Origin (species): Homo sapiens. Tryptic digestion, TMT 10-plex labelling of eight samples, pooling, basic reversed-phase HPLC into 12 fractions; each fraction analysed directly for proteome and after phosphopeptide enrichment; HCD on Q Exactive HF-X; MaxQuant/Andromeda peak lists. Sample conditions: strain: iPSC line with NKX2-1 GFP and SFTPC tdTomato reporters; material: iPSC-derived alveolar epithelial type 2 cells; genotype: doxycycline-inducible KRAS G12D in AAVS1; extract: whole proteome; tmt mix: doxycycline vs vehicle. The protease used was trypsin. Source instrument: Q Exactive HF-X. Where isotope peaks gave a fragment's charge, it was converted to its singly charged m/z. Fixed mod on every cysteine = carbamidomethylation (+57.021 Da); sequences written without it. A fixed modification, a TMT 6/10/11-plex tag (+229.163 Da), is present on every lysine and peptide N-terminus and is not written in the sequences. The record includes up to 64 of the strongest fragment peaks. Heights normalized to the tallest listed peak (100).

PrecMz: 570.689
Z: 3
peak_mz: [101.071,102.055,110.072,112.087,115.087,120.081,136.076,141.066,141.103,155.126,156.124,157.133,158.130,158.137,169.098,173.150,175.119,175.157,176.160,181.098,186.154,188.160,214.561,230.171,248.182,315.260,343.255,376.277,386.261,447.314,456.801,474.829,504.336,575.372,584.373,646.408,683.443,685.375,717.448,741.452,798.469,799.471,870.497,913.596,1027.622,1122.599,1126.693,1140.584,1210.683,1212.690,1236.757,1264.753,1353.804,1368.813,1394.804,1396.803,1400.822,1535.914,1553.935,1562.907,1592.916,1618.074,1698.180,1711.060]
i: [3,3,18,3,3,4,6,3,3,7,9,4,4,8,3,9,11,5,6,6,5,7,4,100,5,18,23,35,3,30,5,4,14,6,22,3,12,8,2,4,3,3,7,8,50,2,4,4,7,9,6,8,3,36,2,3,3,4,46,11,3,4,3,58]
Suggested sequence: LPKDDVHAK
Confidence: 0.99
Modified residues: only the fixed ones | Calculated mass: 1709.0444 Da | Matched intensity: 46% | Source protein: DNA-dependent protein kinase catalytic subunit (PRKDC, P78527) | Position in protein: 1884-1892 | Taxon: Homo sapiens | Observed mass: 1709.045 Da | Residues the ladder does not order: P2-D4
Peak assignments: [(376.277, "y_1"), (447.314, "y_2"), (584.373, "y_3"), (683.443, "y_4"), (798.469, "y_5"), (343.255, "b_1"), (456.801, "b_4++"), (1027.622, "b_5"), (1126.693, "b_6"), (315.260, "a_1"), (685.375, "PKDD internal"), (110.072, "H immonium"), (230.171, "cleaved tag")]